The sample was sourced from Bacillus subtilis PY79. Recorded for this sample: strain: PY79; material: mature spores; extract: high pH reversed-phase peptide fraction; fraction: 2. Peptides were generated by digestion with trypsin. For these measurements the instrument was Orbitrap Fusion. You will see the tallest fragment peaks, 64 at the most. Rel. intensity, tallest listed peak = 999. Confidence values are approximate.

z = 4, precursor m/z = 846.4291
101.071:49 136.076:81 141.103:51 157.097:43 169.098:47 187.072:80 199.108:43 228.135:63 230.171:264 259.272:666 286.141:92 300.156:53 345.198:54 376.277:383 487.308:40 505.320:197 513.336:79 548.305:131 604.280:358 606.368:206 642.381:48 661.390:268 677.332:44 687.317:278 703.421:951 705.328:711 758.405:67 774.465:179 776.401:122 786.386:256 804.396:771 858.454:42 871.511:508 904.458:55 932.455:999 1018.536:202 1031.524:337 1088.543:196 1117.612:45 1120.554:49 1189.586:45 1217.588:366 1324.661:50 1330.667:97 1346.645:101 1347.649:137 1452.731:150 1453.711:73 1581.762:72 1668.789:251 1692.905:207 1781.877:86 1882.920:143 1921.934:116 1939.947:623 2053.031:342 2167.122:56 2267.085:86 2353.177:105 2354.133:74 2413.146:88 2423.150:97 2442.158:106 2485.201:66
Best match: [TMT6plex]-DSGDTVQVGEIIGTISEGAGESSAPAPTEK[TMT6plex] and a sodium ion in place of a proton (+21.982 Da), position not fixed by the fragments [90%]
Precursor neutral mass: 3381.687 Da
Matched peaks:
mz,ion
932.455,b7
703.421,y4
804.396,b6
705.328,b5
1939.947,y18
871.511,y6
376.277,y1
1217.588,b10
604.280,b4
2053.031,y19
1031.524,b8
687.317,b5-H2O
230.171,tag ion
786.386,b6-H2O
1668.789,y15
606.368,y3
505.320,y2
1088.543,b9
774.465,y5
1452.731,y13
1882.920,y17
776.401,a6
1921.934,y18-H2O
2423.150,b23-H2O
1330.667,b11
286.141,internal VGE
2267.085,b21
1781.877,y16
187.072,internal GE
2354.133,b22
1581.762,y14
228.135,internal VQ
904.458,a7
345.198,b1
300.156,internal GEI
141.103,internal AP-CO
1324.661,y11
101.071,Imm-Q
169.098,internal AP
1189.586,a10
677.332,a5
199.108,internal PT
157.097,internal VG
487.308,y2-H2O